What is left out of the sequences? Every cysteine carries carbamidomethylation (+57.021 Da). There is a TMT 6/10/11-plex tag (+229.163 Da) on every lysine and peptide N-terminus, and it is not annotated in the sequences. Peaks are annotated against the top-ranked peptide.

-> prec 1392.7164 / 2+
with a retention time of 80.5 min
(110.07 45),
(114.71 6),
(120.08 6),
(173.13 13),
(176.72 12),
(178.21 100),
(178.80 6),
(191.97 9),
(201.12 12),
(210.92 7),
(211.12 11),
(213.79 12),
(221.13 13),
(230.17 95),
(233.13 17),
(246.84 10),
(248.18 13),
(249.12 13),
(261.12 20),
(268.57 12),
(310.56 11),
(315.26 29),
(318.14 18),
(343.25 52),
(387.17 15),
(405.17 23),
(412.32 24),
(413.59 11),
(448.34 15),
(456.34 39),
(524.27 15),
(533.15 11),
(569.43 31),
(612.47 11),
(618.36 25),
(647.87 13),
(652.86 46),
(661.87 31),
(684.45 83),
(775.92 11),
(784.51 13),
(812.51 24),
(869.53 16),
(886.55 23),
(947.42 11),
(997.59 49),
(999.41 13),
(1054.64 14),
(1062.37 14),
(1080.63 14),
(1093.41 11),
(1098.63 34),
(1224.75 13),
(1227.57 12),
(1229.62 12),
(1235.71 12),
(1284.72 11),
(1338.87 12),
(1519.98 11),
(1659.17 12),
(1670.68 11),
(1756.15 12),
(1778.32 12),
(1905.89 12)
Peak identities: [(343.25, "b(1) +I"), (456.34, "b(2) +L"), (569.43, "b(3) +L"), (684.45, "b(4) +D"), (812.51, "b(5) +Q"), (869.53, "b(6) +G"), (997.59, "b(7) +Q"), (1098.63, "b(8) +T"), (1235.71, "b(9) +H"), (775.92, "b(12)^2 +SVE"), (1080.63, "b(8)-18"), (315.26, "a(1)"), (784.51, "a(5)"), (318.14, "PYG internal"), (405.17, "PYGS internal"), (110.07, "H immonium"), (120.08, "F immonium"), (230.17, "tag ion")]
Best match: ILLDQGQTHSVETPYGSVTFTVY (0.90)
Modifications: only the fixed ones | Calculated mass: 2783.4221 Da | Mass error: -1.4 ppm | Share of listed intensity explained: 45% | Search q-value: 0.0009 | Measured neutral mass: 2783.418 Da | Order not shown by the fragments: S10-E12, T13-Y23

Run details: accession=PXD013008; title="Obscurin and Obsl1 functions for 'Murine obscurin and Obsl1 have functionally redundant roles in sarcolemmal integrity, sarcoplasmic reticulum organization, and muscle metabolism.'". The sample material stems from Mus musculus. Recorded for this sample: run type: fraction series; material: soleus muscle. Cleaved with trypsin. Instrument used: LTQ Orbitrap Elite. Fragmentation used: HCD.